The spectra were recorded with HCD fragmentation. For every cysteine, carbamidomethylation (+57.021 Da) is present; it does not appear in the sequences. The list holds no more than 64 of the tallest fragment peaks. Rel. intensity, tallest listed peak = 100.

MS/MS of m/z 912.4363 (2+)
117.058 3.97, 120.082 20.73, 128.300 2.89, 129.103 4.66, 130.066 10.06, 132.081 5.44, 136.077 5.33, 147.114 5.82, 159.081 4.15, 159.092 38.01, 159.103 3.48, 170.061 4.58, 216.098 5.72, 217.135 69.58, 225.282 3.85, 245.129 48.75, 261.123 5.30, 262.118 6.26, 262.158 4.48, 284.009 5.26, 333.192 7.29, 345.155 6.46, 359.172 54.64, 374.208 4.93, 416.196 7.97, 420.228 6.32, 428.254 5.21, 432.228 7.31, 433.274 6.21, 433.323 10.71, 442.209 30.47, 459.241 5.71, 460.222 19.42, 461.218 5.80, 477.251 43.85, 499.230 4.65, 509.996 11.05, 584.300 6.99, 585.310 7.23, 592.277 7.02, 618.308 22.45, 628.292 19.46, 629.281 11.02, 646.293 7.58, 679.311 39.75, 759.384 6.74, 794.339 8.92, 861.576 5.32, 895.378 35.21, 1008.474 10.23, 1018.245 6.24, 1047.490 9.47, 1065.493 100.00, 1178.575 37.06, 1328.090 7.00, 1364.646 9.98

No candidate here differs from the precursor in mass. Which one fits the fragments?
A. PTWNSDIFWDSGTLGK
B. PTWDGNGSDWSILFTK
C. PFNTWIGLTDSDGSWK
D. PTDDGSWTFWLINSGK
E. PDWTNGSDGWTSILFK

Answer: C, PFNTWIGLTDSDGSWK.

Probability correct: 0.99
Peak labels:
- immonium F, 120.082
- y1-18, 129.103
- y1, 147.114
- immonium W, 159.092
- internal-NT, 216.098
- a2, 217.135
- b2, 245.129
- internal-FN, 262.118
- y2, 333.192
- b3, 359.172
- y3, 420.228
- a4, 432.228
- b4-18, 442.209
- y4-18, 459.241
- b4, 460.222
- y4, 477.251
- y5, 592.277
- a5, 618.308
- b5-18, 628.292
- b5-17, 629.281
- b5, 646.293
- y6, 679.311
- b6, 759.384
- y7, 794.339
- y8, 895.378
- y9, 1008.474
- y10-18, 1047.490
- y10, 1065.493
- y11, 1178.575
- y12, 1364.646